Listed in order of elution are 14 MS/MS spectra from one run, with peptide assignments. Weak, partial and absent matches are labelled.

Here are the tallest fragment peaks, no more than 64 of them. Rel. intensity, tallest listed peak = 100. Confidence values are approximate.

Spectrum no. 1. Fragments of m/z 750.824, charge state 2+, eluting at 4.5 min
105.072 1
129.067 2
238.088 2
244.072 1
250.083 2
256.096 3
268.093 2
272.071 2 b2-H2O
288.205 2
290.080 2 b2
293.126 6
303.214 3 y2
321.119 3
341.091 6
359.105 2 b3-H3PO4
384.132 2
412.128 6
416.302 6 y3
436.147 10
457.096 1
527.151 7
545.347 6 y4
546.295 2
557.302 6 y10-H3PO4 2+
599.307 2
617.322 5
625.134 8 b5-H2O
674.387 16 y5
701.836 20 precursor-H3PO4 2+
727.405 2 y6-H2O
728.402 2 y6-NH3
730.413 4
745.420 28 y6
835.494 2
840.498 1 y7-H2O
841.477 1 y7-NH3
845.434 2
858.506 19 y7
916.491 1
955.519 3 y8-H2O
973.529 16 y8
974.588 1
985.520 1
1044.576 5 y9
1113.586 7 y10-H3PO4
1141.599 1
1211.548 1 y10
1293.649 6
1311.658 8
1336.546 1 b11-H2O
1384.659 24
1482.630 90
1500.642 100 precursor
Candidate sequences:
1) EC(cam)S(ph)ADLAEELRK (99%)
Bonds covered: 9 of 11

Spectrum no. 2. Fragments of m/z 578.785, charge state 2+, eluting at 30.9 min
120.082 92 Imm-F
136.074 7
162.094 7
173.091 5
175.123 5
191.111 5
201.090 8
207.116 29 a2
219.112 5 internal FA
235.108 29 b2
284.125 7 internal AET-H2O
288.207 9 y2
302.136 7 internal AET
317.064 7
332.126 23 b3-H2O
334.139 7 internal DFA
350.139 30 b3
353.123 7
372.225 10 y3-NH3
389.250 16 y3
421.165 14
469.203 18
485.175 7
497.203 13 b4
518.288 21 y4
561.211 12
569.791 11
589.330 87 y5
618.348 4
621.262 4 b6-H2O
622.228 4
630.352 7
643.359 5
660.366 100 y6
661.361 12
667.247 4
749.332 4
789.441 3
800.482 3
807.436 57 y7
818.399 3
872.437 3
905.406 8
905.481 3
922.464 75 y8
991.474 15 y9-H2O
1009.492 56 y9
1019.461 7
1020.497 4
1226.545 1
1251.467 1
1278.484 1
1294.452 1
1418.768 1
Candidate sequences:
1) FSDFAAETLR (99%)
Bonds covered: 8 of 9

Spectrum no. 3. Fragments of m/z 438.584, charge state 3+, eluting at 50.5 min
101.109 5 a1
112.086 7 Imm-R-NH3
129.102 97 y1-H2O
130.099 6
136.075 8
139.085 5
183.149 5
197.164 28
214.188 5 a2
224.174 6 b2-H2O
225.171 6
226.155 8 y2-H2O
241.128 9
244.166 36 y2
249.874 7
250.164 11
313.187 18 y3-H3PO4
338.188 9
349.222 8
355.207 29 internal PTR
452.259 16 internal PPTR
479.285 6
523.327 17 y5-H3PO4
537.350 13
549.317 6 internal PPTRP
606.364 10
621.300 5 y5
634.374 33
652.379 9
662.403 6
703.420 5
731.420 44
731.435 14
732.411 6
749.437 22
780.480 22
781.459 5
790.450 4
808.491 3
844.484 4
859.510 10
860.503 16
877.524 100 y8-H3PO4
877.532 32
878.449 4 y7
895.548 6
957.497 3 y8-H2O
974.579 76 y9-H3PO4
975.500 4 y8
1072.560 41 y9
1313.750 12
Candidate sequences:
1) KIPPTRPIS(ph)PK (99%)
Bonds covered: 5 of 10

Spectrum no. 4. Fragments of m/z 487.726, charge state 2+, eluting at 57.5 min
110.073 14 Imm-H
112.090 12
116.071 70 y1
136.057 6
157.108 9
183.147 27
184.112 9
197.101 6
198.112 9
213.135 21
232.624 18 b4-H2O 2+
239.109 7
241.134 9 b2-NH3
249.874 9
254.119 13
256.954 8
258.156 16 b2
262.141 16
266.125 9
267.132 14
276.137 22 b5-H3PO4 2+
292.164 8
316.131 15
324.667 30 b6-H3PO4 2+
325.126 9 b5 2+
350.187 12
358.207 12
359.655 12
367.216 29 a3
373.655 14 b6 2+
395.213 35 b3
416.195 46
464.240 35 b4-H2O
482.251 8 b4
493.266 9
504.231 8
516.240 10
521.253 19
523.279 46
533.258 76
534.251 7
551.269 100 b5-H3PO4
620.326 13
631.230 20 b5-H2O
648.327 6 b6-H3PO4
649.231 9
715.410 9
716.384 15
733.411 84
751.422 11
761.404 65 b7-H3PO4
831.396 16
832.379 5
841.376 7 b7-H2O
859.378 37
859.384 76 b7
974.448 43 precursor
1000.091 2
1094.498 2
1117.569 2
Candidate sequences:
1) RTHSS(ph)PIP (70%)
2) RTHS(ph)SPIP (30%)
The doubt is over which residue is modified.

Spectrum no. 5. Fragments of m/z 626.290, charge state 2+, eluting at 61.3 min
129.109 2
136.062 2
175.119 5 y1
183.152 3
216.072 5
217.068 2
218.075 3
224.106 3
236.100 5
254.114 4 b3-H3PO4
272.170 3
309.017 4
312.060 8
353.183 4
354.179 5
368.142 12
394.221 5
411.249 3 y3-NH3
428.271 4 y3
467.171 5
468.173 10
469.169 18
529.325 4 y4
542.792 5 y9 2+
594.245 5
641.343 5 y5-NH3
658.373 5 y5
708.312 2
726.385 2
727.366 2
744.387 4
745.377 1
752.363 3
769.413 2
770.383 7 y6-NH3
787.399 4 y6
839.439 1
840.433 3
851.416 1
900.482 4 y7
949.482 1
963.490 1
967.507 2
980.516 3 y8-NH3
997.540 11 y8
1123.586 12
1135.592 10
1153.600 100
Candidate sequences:
1) S(ph)SPIEETPRR (95%)
Bonds covered: 8 of 9

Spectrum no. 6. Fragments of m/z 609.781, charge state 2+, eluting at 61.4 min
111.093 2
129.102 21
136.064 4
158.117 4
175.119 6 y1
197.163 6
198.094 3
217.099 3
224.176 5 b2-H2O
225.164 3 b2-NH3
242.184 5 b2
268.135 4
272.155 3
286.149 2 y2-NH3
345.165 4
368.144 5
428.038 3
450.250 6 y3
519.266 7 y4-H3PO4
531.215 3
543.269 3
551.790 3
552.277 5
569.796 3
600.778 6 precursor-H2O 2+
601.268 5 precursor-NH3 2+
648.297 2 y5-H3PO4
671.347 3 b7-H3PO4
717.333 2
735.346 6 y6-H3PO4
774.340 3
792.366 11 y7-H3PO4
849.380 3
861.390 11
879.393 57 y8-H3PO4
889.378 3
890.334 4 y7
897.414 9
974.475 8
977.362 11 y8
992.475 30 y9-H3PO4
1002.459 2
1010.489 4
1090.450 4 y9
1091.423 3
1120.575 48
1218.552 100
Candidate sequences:
1) KLSGSES(ph)FQR (95%)
Bonds covered: 5 of 9

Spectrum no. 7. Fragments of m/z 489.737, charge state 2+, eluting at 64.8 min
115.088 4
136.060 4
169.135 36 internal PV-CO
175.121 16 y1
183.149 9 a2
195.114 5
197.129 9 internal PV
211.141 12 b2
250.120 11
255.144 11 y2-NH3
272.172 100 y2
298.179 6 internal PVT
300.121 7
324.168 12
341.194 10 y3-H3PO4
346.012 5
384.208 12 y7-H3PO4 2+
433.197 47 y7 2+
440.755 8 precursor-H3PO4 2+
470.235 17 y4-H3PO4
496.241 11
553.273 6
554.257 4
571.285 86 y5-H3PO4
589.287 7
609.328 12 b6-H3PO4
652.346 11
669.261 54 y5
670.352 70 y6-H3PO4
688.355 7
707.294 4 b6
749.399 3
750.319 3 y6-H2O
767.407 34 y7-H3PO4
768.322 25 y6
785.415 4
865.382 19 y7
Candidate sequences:
1) IPVTES(ph)PR (99%)
Bonds covered: 5 of 7

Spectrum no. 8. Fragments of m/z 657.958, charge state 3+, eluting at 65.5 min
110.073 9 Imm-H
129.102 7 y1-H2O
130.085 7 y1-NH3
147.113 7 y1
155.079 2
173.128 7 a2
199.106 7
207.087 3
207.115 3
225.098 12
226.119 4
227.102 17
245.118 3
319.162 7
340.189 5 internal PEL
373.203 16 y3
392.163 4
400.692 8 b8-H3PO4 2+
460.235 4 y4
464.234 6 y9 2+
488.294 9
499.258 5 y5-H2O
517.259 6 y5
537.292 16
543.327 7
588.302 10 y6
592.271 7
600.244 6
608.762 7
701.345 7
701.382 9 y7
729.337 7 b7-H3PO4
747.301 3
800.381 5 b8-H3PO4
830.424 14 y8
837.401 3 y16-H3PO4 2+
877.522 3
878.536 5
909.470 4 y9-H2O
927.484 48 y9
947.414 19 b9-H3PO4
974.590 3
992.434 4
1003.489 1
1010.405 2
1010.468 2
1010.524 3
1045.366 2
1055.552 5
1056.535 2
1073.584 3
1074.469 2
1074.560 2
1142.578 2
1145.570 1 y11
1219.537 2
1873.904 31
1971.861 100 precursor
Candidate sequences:
1) TVS(ph)HGQHAM(ox)PELAGSPEK (75%)
2) T(ph)VSHGQHAM(ox)PELAGSPEK (25%)
The doubt is over which residue is modified.

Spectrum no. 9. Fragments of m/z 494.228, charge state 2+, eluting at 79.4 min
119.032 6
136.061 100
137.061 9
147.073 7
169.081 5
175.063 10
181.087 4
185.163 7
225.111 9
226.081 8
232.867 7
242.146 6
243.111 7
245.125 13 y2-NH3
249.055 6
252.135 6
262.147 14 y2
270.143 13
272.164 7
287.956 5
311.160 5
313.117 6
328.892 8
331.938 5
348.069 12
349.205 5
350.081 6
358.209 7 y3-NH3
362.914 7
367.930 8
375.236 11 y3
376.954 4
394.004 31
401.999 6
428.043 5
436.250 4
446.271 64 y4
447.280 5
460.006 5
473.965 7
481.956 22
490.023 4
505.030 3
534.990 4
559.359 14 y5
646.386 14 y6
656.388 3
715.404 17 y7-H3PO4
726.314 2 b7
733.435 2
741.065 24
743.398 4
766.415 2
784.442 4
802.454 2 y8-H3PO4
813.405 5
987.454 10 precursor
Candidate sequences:
1) SSS(ph)SLALSR (65%)
2) S(ph)SSSLALSR (15%)
3) SS(ph)SSLALSR (15%)
The doubt is over which residue is modified.

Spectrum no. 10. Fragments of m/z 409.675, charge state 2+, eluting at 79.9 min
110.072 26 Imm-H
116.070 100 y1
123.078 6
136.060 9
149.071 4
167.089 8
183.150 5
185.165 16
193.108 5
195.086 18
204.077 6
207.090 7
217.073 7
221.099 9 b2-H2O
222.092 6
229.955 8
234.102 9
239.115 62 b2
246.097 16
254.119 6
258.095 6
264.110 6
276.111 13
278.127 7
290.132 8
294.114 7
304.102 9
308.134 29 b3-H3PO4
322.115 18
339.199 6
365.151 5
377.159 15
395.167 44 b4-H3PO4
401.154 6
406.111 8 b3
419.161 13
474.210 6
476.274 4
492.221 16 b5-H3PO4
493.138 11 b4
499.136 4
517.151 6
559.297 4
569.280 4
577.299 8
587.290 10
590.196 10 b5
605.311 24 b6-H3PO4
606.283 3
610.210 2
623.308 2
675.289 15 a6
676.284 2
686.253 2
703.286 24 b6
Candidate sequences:
1) THS(ph)SPIP (80%)
2) THSS(ph)PIP (10%)
3) T(ph)HSSPIP (10%)
The doubt is over which residue is modified.

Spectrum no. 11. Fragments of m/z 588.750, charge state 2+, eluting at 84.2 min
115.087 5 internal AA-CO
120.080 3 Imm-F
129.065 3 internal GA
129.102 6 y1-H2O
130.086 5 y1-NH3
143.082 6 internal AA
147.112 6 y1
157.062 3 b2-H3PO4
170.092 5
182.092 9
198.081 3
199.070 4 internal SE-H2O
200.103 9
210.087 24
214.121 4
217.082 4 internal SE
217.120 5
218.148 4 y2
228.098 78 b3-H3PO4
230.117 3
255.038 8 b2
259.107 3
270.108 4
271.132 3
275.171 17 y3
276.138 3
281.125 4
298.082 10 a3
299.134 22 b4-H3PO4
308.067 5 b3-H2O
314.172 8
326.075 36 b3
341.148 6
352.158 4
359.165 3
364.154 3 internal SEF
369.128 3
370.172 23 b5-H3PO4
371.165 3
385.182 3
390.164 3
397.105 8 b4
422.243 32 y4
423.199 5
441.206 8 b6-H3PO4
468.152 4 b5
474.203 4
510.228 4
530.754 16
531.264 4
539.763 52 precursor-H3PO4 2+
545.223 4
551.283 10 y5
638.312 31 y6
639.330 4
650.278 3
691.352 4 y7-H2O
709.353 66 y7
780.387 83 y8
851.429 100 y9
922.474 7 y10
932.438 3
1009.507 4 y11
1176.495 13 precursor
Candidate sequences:
1) S(ph)SAAAASEFGAK (65%)
2) SS(ph)AAAASEFGAK (30%)
The doubt is over which residue is modified.

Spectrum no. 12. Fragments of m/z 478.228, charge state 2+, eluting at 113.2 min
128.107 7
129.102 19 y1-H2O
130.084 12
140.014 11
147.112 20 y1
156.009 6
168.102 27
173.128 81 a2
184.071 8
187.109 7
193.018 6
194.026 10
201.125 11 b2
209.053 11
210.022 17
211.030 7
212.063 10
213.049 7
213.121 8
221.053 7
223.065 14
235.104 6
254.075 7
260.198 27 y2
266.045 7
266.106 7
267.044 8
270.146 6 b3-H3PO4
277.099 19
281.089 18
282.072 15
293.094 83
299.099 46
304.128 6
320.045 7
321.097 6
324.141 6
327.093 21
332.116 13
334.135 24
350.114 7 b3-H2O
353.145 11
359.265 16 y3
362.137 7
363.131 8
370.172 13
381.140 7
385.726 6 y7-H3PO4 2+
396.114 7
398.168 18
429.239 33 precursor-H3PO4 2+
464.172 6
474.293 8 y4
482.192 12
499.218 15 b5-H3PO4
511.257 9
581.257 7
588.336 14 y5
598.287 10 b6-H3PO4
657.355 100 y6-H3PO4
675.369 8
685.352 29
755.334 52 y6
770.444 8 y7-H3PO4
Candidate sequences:
1) SLS(ph)NDVLK (98%)
Bonds covered: 6 of 7

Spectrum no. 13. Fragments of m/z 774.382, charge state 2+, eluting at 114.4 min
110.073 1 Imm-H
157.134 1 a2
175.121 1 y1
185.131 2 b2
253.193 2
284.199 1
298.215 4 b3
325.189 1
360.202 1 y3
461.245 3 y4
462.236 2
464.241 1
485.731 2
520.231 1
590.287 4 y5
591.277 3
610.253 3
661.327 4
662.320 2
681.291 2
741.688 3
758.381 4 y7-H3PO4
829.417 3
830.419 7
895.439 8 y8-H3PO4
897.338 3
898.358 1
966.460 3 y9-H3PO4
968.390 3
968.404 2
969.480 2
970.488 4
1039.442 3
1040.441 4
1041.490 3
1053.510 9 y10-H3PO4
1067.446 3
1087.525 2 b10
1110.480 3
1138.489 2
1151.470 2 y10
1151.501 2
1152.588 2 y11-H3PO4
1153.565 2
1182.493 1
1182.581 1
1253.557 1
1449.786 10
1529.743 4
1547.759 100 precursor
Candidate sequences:
1) IAIVSAHS(ph)VETGQR (98%)
Bonds covered: 7 of 13

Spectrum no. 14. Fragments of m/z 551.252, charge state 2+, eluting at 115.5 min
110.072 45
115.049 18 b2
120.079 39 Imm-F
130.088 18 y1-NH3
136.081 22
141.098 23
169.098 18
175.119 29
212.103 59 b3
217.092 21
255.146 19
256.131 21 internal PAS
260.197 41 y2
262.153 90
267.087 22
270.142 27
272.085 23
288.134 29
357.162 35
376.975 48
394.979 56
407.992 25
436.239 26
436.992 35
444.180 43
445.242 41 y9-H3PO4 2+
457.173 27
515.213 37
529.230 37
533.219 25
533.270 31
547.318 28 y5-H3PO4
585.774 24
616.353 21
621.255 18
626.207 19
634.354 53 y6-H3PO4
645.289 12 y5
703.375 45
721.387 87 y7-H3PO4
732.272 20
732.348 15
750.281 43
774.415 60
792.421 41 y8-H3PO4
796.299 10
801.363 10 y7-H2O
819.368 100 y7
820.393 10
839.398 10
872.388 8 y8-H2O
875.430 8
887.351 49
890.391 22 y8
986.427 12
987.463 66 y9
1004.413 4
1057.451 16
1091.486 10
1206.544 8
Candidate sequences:
1) GGPASSS(ph)FAIK (95%)
Bonds covered: 5 of 10

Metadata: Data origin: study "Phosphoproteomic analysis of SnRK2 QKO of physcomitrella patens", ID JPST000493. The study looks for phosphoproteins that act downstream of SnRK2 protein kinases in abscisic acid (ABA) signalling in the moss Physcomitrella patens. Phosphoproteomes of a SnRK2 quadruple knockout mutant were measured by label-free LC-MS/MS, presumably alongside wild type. Phosphopeptide analysis by LC-MS/MS on a TripleTOF 5600; identification with Mascot and label-free quantification with Skyline. The sample: organism: Physcomitrella patens. Proteins were digested with trypsin. Recorded on TripleTOF 5600.